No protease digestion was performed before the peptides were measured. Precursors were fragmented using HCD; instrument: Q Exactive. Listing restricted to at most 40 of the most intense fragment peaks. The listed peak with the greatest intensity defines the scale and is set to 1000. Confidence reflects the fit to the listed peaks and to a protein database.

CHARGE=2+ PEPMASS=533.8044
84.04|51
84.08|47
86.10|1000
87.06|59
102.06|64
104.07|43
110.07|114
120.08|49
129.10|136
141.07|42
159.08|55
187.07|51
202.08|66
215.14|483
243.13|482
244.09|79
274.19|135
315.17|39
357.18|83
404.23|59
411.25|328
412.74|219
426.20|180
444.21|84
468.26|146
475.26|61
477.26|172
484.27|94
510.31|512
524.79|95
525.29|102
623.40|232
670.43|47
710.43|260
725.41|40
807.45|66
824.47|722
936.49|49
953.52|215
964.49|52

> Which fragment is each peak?
274.19: y2 +RV
411.25: y3 +H
510.31: y4 +V
623.40: y5 +I
710.43: y6 +S
824.47: y7 +N
412.74: y7++
953.52: y8 +E
477.26: y8++
243.13: b2 +IE
357.18: b3 +N
444.21: b4 +S
475.26: b8++
807.45: y7-NH3
404.23: y7-NH3++
936.49: y8-NH3
468.26: y8-H2O++
426.20: b4-H2O
215.14: a2
525.29: prec-NH3++
202.08: internal NS
244.09: internal EN
315.17: internal NSI
84.04: imm E-H2O
86.10: imm L/I
87.06: imm N
102.06: imm E
110.07: imm H

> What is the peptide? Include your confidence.
  IENSIVHRV, 99%

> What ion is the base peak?
Ion imm L/I is the peak at m/z 86.10: the immonium ion of leucine or isoleucine.

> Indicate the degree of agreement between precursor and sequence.
Computed m/z 533.8038, giving +1.1 ppm error.